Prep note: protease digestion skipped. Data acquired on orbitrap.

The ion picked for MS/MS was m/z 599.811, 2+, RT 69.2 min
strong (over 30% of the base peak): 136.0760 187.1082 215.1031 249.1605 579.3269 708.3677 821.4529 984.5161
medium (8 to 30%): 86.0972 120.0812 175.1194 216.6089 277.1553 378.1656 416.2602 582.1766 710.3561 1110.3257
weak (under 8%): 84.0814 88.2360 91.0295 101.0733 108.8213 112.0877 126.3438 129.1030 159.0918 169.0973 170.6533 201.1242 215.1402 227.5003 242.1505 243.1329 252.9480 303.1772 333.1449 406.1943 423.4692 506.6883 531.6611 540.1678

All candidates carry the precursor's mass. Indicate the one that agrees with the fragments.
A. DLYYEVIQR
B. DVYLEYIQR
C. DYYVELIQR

B; DVYLEYIQR.

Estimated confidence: secure, 99%
Peaks accounted for: imm. L/I at 86.10 | imm. R-NH3 at 112.09 | imm. Y at 136.08 | y1 at 175.12 | a2 at 187.11 | b2 at 215.10 | internal LE-CO at 215.14 | internal IQ at 242.15 | internal LE at 243.13 | internal YL-CO at 249.16 | internal YL at 277.16 | y2 at 303.18 | b3 at 378.17 | y3 at 416.26 | y4 at 579.33 | y5 at 708.37 | y6 at 821.45 | y7 at 984.52